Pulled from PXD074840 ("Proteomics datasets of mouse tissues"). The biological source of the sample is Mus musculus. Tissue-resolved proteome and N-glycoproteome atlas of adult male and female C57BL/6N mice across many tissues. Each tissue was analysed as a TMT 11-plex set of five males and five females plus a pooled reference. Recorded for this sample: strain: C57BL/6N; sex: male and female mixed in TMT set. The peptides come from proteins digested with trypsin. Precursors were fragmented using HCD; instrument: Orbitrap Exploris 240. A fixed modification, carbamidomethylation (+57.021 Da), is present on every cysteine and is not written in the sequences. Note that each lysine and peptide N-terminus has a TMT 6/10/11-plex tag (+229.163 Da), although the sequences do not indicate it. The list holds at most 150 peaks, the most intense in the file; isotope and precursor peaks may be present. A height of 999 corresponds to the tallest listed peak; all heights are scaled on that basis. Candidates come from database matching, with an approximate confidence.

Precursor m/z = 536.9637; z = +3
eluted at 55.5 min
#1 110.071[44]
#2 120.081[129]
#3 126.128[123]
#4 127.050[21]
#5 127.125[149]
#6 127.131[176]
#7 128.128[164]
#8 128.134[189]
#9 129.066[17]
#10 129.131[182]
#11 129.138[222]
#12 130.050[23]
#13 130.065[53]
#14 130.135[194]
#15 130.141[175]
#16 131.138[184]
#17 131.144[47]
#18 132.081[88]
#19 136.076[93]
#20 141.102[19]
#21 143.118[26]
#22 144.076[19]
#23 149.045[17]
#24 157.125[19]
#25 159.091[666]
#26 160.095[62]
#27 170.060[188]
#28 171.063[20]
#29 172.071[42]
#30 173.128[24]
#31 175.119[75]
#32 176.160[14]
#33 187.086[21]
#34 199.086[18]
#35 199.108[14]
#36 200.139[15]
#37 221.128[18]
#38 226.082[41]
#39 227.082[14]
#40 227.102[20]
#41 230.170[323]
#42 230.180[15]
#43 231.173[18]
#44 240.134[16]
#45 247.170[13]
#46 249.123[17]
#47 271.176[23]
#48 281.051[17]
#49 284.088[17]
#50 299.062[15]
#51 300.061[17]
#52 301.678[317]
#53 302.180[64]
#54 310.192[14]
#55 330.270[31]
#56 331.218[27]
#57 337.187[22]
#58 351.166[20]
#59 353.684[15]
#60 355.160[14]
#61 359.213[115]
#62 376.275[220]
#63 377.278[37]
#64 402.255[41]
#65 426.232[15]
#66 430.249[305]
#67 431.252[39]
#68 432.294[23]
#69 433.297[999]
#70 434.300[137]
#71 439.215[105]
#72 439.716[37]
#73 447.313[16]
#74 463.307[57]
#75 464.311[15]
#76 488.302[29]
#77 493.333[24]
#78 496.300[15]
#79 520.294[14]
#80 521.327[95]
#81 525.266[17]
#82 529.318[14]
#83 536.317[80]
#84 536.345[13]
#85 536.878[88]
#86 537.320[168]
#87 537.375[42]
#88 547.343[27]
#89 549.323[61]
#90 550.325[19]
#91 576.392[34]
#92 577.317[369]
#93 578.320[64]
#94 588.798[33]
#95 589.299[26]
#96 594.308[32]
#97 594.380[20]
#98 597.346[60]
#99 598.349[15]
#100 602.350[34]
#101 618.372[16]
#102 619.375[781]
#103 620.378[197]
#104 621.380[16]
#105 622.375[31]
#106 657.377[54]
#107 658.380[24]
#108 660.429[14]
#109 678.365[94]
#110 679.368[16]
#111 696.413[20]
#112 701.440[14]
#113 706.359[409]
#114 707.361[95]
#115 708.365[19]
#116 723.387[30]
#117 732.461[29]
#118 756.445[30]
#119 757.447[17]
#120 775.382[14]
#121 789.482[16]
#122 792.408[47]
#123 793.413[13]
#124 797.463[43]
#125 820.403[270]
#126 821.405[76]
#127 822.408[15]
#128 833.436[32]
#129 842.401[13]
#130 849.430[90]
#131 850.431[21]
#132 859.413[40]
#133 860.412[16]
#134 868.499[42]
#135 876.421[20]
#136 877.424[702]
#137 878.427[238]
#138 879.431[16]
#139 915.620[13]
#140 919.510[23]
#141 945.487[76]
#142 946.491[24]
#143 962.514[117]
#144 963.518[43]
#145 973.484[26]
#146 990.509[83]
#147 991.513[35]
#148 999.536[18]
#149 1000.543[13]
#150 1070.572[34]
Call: EAFENGLWGK (prob. 99%)
PTMs: only the fixed ones
Formula: C69[13C]8H115N15[15N]2O20
Calculated mass: 1607.8713 Da
Precursor error: -1.3 ppm
Explained intensity: 77%
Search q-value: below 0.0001
Observed mass: 1607.869 Da
Annotated peaks:
376.275,y1
433.297,y2
619.375,y3
310.192,y3++
732.461,y4
789.482,y5
359.213,b1
430.249,b2
577.317,b3
706.359,b4
820.403,b5
877.424,b6
990.509,b7
602.350,y3-NH3
301.678,y3-NH3++
859.413,b6-H2O
973.484,b7-NH3
331.218,a1
402.255,a2
549.323,a3
678.365,a4
792.408,a5
849.430,a6
962.514,a7
144.076,internal NG-CO
172.071,internal NG
120.081,imm(F)
159.091,imm(W)
230.170,cleaved tag
126.128,reporter
127.125,reporter
127.131,reporter
128.128,reporter
128.134,reporter
129.131,reporter
129.138,reporter
130.135,reporter
130.141,reporter
131.138,reporter
131.144,reporter
160.095,imm(W) iso1
231.173,cleaved tag iso1
302.180,y3-NH3++ iso1
377.278,y1 iso1
431.252,b2 iso1
434.300,y2 iso1
550.325,a3 iso1
578.320,b3 iso1
620.378,y3 iso1
621.380,y3 iso2
679.368,a4 iso1
707.361,b4 iso1
708.365,b4 iso2
793.413,a5 iso1
821.405,b5 iso1
822.408,b5 iso2
850.431,a6 iso1
860.412,b6-H2O iso1
878.427,b6 iso1
879.431,b6 iso2
963.518,a7 iso1
991.513,b7 iso1